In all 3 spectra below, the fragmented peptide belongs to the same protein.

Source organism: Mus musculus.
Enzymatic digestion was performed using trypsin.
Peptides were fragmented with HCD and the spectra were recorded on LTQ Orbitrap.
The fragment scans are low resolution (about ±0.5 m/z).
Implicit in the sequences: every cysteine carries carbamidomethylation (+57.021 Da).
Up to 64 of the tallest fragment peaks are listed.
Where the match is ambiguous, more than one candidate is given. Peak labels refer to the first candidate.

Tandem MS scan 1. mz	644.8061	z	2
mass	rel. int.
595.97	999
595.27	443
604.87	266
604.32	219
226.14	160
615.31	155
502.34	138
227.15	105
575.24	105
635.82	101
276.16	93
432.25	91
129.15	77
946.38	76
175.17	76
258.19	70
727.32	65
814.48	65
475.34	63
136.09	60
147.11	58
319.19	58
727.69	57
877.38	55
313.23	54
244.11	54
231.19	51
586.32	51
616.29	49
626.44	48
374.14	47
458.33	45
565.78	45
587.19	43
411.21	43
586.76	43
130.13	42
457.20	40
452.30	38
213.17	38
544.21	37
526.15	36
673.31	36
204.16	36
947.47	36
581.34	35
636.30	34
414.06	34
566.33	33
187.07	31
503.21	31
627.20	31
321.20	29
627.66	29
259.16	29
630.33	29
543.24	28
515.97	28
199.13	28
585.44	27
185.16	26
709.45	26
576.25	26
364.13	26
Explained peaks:
- y1-H2O, 129.15
- y1, 147.11
- a2, 231.19
- y2-H2O, 258.19
- y2, 276.16
- b3, 374.14
- b4-H2O, 457.20
- b4, 475.34
- y4, 502.34
- y4+i, 503.21
- b5-H2O, 544.21
- y5, 630.33
- precursor-H2O(2+), 635.82
- y6-H2O, 709.45
- y7, 814.48
Putative peptide: [Gln->pyro-Glu]-QFDTSPKPEEK
Reliability: high

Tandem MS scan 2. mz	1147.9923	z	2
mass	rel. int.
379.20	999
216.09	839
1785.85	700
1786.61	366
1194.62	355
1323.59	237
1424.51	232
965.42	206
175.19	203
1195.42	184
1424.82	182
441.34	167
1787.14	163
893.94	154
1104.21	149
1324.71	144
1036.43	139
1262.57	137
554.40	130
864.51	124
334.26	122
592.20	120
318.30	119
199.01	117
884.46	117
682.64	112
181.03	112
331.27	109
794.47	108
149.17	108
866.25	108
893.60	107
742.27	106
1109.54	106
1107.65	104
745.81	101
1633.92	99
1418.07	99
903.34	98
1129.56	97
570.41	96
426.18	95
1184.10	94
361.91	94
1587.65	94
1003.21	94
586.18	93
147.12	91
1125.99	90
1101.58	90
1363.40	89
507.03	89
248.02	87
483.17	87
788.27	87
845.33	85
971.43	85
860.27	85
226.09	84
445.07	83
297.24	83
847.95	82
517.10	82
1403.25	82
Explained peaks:
- y1, 175.19
- b2-NH3, 199.01
- b2, 216.09
- b3, 379.20
- y3, 441.34
- y9(2+), 554.40
- y4, 570.41
- y13(2+), 794.47
- y6, 864.51
- y15(2+), 893.60
- y7, 965.42
- y8, 1036.43
- b9, 1101.58
- y9, 1107.65
- y10, 1194.62
- y11, 1323.59
- y11+i, 1324.71
- y12, 1424.51
- y13, 1587.65
- y15, 1785.85
Putative peptide: SQYMPTYTESAATYMEHER
Reliability: high

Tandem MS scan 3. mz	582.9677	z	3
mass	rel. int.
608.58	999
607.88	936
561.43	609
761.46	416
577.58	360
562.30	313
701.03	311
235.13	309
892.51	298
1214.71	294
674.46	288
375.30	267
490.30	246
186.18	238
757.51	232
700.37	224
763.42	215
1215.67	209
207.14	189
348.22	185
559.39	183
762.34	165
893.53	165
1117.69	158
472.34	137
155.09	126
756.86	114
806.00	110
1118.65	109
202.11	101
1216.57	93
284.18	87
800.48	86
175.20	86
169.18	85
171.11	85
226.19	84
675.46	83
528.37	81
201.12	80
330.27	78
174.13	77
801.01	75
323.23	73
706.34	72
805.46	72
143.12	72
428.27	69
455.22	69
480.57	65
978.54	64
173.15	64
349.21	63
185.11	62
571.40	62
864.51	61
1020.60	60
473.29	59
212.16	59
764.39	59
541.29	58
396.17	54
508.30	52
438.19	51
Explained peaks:
- y1, 175.20
- a2, 207.14
- b2, 235.13
- b3-H2O, 330.27
- b3, 348.22
- y3, 375.30
- b8(2+), 428.27
- y4-H2O, 472.34
- y4, 490.30
- y10(2+), 559.39
- y5, 561.43
- y11(2+), 607.88
- y6, 674.46
- y6+i, 675.46
- y13(2+), 700.37
- y14(2+), 756.86
- y7, 761.46
- y7+i, 762.34
- y15(2+), 800.48
- y8, 892.51
- y8+i, 893.53
- y9, 1020.60
- y10, 1117.69
- y10+i, 1118.65
- y11, 1214.71
- y11+i, 1215.67
Putative peptide: M[Oxidation]SLGKPPQMSLADSLR
Reliability: high

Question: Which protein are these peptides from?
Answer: BCLAF1 and THRAP3 family member 3 (Bclaf3, A2AG58).

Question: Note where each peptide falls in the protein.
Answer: SQYMPTYTESAATYMEHER (109-127), MSLGKPPQMSLADSLR (167-182), QFDTSPKPEEK (406-416).

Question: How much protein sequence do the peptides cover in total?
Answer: 46 of the 752 residues, or 6%.